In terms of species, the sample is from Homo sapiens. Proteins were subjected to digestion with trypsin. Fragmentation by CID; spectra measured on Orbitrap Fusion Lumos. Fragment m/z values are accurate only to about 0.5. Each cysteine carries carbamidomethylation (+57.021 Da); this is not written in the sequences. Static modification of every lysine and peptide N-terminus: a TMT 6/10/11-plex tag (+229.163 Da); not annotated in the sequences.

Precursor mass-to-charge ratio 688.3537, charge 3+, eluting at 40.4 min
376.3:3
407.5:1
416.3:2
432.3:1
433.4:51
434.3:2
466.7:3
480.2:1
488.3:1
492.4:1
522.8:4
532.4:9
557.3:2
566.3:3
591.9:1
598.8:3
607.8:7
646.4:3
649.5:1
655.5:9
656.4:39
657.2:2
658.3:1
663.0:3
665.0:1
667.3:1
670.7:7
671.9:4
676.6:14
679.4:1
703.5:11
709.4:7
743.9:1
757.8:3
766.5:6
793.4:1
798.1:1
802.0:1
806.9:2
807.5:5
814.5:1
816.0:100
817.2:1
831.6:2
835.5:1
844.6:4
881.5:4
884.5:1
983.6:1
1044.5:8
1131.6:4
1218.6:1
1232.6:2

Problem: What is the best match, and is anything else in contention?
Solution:
* SYTGQDYSTQGNVGK	99%

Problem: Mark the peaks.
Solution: 376.3: y1 | 433.4: y2 | 434.3: y2 iso1 | 466.7: y7²⁺ | 522.8: b7²⁺ | 532.4: y3 | 557.3: b8-H2O²⁺ | 566.3: b8²⁺ | 646.4: y4 | 703.5: y5 | 709.4: b11²⁺ | 806.9: b13-H2O²⁺ | 816.0: b13²⁺ | 831.6: y6 | 844.6: b14²⁺ | 881.5: b6 | 1044.5: b7 | 1131.6: b8 | 1232.6: b9

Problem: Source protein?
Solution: DNA primase large subunit (PRIM2, P49643), residues 256 to 270.

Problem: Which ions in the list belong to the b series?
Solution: b6, b7, b8, b9, b11, b13 and b14.

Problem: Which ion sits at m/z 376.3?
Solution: The ion at m/z 376.3 is y1, corresponding to the last residue (K), charge 1+.